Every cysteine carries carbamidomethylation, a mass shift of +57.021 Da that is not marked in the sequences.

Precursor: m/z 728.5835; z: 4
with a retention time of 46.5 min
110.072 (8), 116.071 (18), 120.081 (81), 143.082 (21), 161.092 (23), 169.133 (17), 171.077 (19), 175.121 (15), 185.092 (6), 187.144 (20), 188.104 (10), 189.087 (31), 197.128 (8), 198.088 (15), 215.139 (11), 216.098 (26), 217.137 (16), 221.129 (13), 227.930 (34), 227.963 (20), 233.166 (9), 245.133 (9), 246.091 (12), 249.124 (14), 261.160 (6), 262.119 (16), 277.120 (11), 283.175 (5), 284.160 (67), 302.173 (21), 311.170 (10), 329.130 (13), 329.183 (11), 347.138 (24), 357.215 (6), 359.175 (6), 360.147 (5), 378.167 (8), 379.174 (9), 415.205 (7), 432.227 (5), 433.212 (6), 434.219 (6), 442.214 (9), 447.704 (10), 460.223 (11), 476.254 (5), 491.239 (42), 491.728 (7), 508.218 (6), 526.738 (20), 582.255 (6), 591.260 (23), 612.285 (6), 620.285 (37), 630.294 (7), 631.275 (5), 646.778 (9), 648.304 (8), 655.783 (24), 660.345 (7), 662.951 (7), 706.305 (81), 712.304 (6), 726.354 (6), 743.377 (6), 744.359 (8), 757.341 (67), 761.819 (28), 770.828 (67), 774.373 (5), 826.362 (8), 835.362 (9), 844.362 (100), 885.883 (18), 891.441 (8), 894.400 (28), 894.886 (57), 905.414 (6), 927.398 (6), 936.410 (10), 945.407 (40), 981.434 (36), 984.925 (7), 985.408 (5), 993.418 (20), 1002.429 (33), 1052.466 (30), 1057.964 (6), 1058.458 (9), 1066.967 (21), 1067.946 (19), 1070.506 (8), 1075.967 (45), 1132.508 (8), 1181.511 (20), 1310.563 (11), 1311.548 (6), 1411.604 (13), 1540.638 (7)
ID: STLMNTLFNTTFETEEASHHEGCVR 99%
Modifications: only the fixed ones | Theoretical neutral mass: 2910.2913 Da | Mass error: +4.7 ppm | Observed mass: 2910.305 Da | Order taken from the database: S1-T2, N5-T6, C23-V24
Fragment assignments: 175.12 = y1, 434.22 = y3, 491.24 = y4, 620.29 = y5, 757.34 = y6, 379.17 = y6 2+, 894.40 = y7, 447.70 = y7 2+, 981.43 = y8, 1052.47 = y9, 526.74 = y9 2+, 1181.51 = y10, 591.26 = y10 2+, 1310.56 = y11, 655.78 = y11 2+, 1411.60 = y12, 706.31 = y12 2+, 1540.64 = y13, 770.83 = y13 2+, 844.36 = y14 2+, 894.89 = y15 2+, 945.41 = y16 2+, 1002.43 = y17 2+, 1075.97 = y18 2+, 1132.51 = y19 2+, 189.09 = b2, 302.17 = b3, 433.21 = b4, 648.30 = b6, 582.26 = y10-H2O 2+, 646.78 = y11-H2O 2+, 761.82 = y13-H2O 2+, 835.36 = y14-H2O 2+, 885.88 = y15-H2O 2+, 936.41 = y16-H2O 2+, 993.42 = y17-H2O 2+, 1066.97 = y18-H2O 2+, 171.08 = b2-H2O, 284.16 = b3-H2O, 415.21 = b4-H2O, 630.29 = b6-H2O, 631.28 = b6-NH3, 743.38 = b7-H2O, 744.36 = b7-NH3, 161.09 = a2, 187.14 = internal TL-CO, 188.10 = internal NT-CO, 197.13 = internal TL-H2O, 198.09 = internal NT-H2O, 215.14 = internal TL, 216.10 = internal NT, 217.14 = internal LM-CO, 221.13 = internal TF-CO, 233.17 = internal LF-CO, 245.13 = internal LM, 246.09 = internal MN, 249.12 = internal TF, 261.16 = internal LF, 262.12 = internal FN, 277.12 = internal FE, 311.17 = internal NTL-H2O, 329.13 = internal MNT-H2O, 329.18 = internal NTL, 347.14 = internal MNT, 359.18 = internal LMN, 378.17 = internal TFE, 460.22 = internal TLMN, 476.25 = internal NTLF, 110.07 = H immonium, 120.08 = F immonium

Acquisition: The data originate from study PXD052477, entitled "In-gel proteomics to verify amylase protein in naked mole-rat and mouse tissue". The study's record names Mus musculus and Heterocephalus glaber. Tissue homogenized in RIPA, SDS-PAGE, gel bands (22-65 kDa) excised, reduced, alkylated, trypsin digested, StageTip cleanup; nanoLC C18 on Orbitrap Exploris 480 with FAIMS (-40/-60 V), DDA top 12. Conditions of this sample: extract: in-gel tryptic digest. Enzyme: trypsin. Measured on Orbitrap Exploris 480 (HCD).